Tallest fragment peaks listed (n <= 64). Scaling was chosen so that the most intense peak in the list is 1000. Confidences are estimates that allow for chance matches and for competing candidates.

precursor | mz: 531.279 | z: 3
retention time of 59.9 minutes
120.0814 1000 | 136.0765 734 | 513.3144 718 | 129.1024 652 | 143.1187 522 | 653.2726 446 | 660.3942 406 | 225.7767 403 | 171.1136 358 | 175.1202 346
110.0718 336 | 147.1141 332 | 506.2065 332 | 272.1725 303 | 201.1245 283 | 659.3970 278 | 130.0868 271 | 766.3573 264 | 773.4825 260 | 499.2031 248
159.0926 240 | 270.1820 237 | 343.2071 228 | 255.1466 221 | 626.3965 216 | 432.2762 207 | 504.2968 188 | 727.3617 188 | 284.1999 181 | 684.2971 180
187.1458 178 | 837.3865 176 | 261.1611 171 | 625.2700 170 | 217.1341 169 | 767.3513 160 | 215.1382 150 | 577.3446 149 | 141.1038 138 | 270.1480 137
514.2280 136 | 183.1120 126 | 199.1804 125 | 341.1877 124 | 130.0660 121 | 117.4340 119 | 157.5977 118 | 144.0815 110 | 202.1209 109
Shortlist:
1. [Gln->pyro-Glu]-QEHQFLAELGLAPR [99%]
PTMs: cyclisation to pyroglutamate on the N-terminus | Formula: C72H110N20O21 | Cleavages seen: 9 of 13
Peak annotations: y1 = 175.12, y2 = 272.17, y3 = 343.21, y5 = 513.31, y6 = 626.40, b4 = 506.21, b5 = 653.27, b6 = 766.36, b7 = 837.39, y2-17 = 255.15, a5 = 625.27, LGL internal = 284.20, imm H = 110.07, imm F = 120.08

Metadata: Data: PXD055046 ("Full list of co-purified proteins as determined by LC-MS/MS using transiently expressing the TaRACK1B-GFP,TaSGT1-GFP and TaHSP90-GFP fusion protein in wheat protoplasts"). Sample source (organism): Triticum aestivum. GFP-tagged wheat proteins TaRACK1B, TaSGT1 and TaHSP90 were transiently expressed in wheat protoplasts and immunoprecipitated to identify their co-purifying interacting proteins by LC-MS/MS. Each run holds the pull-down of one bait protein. The sample: material: protoplasts; genotype: transient expression of TaSGT1-GFP; treatment: bait TaSGT1-GFP; time: 16 h after transfection; extract: immunoprecipitation eluate. Digested with trypsin. Frag. method: HCD.